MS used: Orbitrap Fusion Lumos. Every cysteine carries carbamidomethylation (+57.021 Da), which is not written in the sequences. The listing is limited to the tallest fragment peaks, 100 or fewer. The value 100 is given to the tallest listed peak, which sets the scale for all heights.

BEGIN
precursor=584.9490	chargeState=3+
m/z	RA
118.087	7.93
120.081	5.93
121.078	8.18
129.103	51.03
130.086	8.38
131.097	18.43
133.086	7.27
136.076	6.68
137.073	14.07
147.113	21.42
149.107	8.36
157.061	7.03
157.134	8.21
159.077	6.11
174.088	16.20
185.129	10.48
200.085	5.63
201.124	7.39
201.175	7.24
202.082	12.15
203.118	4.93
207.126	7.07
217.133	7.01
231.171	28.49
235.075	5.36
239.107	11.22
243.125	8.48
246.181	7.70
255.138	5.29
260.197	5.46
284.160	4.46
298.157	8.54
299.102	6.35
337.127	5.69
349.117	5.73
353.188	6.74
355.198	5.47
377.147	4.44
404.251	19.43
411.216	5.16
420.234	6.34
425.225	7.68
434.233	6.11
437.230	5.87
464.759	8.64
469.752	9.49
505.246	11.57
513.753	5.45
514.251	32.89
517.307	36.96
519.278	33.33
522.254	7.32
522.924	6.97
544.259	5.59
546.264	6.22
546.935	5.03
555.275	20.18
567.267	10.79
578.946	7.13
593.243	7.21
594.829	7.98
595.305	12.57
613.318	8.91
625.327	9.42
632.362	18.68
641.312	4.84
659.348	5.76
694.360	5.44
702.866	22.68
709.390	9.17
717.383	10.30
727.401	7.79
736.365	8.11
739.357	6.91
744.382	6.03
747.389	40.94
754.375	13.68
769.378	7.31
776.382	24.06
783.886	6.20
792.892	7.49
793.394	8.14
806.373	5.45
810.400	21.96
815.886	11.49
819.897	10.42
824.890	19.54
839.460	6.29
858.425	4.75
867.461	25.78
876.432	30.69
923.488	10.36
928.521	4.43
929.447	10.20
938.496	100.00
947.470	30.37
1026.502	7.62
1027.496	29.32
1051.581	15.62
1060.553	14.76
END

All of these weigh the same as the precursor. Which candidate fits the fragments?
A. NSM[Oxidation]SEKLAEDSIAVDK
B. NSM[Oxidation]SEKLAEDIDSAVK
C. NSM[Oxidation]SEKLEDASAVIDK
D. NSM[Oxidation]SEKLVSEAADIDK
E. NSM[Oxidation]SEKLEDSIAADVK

NSM[Oxidation]SEKLAEDIDSAVK, labeled B. Ion matches (b and y): 14 for A, 17 for B, 12 for C, 11 for D and 12 for E.

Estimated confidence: 0.99
Explained peaks: 147.113 y1; 246.181 y2; 404.251 y4; 519.278 y5; 632.362 y6; 747.389 y7; 876.432 y8; 947.470 y9; 1060.553 y10; 594.829 y11^2; 659.348 y12^2; 702.866 y13^2; 776.382 y14^2; 819.897 y15^2; 546.935 y15^3; 202.082 b2; 349.117 b3; 806.373 b7; 129.103 y1-H2O; 130.086 y1-NH3; 858.425 y8-H2O; 744.382 y14-CH4SO^2; 174.088 a2; 578.946 p-H2O^3